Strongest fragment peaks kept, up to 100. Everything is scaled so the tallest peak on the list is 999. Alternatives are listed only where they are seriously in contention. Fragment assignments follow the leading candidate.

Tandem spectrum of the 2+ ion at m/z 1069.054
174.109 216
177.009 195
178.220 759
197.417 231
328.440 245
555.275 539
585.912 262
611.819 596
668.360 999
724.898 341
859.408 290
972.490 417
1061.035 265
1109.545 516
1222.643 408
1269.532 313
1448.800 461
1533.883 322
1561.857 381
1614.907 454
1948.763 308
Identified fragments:
859.408 b7
972.490 b8
1109.545 b9
555.275 b9++
1222.643 b10
611.819 b10++
668.360 b11++
1448.800 b12
724.898 b12++
1561.857 b13
1533.883 a13
Putative peptide: NRPSFQEIHLLLLQQGDE
Reliability: good, 90%
Other possibilities: none in contention
Calculated monoisotopic mass: 2136.0964 Da
Protein's organism: Homo sapiens
Measured neutral mass: 2136.093 Da
Residues the ladder does not order: N1-E7, Q14-E18

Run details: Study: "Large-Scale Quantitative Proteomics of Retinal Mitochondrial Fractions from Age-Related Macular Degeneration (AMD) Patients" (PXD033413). The specimen is from Homo sapiens. Digested with trypsin. Spectrometer: Orbitrap Fusion Lumos.